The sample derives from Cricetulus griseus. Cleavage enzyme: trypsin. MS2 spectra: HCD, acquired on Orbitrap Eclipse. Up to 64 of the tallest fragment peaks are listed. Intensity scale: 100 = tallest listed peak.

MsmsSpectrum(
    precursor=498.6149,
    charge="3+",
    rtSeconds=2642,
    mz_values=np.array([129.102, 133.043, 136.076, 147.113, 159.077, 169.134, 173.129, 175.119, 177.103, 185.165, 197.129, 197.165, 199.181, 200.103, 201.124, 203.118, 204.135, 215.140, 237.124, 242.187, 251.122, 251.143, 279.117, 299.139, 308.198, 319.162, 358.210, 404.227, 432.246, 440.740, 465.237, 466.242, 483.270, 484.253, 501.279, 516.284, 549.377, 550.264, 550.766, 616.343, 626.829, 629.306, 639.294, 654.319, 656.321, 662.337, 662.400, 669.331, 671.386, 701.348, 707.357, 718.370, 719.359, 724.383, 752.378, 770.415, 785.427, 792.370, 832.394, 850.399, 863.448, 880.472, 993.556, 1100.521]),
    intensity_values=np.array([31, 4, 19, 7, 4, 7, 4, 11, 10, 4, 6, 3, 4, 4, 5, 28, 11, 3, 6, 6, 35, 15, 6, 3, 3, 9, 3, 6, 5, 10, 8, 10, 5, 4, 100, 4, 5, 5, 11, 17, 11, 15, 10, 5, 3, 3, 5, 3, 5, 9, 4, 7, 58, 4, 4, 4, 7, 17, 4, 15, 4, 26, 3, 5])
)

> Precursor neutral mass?
Mass (neutral) 1492.823 Da, computed as (m/z − 1.00728) × 3.

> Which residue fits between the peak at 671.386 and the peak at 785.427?
For a gap of 114.041, the match is asparagine (N), with residue mass 114.043.

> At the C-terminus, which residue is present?
Arginine, symbol R.

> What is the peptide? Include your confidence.
KLPPIC(cam)NGLPTQR (very strong, 99%)

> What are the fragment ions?
imm. C(cam) at 133.043, y1 at 175.119, b2 at 242.187, y4²⁺ at 251.143, internal LPP at 308.198, y3 at 404.227, b8²⁺ at 440.740, y4-H2O at 483.270, y4-NH3 at 484.253, y4 at 501.279, b5 at 549.377, y11²⁺ at 626.829, internal PPIC(cam)NG at 639.294, y6 at 671.386, y7 at 785.427, b8-NH3 at 863.448, b8 at 880.472, b9 at 993.556

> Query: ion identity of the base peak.
The ion at m/z 501.279 is y4, corresponding to the last 4 residues (PTQR), charge 1+.

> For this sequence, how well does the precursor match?
Error +3.0 ppm vs. calculated m/z 498.6134.

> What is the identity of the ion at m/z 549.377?
You are looking at b5 at m/z 549.377, which corresponds to the first 5 residues (KLPPI), charge 1+.

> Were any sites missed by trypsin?
Missed cleavage count: 1; located after K1.